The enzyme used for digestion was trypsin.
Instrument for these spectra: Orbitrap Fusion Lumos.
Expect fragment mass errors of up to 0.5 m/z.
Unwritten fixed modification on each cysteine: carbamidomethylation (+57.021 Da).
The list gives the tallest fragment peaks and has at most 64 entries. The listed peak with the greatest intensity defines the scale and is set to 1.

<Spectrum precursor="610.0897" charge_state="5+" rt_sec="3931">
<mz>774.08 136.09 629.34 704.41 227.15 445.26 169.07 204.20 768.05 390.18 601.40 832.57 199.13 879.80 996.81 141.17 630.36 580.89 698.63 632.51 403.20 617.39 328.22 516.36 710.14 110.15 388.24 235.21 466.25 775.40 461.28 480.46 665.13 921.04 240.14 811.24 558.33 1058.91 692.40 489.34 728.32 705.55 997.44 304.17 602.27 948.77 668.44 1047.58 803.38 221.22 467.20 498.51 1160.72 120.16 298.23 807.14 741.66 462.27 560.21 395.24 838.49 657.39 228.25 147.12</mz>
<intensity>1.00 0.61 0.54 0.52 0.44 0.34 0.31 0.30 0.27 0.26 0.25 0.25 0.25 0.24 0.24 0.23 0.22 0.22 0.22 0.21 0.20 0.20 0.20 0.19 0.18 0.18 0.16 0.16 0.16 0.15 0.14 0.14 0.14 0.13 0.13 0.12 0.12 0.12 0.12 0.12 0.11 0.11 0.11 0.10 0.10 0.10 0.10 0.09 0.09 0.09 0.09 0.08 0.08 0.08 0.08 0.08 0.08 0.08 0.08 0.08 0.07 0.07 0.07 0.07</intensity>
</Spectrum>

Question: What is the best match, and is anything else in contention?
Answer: APAPEYVPETPHHSDWQRPSFHFEGK
Reliability: high

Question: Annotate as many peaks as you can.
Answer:
- y1, 147.12
- y2, 204.20
- y4, 480.46
- y5, 617.39
- y11^2+, 710.14
- y14^2+, 879.80
- y15^3+, 632.51
- y16^2+, 996.81
- y17^3+, 698.63
- y18^3+, 741.66
- y19^3+, 774.08
- b2, 169.07
- b3, 240.14
- b5, 466.25
- b6, 629.34
- b7, 728.32
- a2, 141.17
- immonium H, 110.15
- immonium F, 120.16
- immonium Y, 136.09
- b6 isotope, 630.36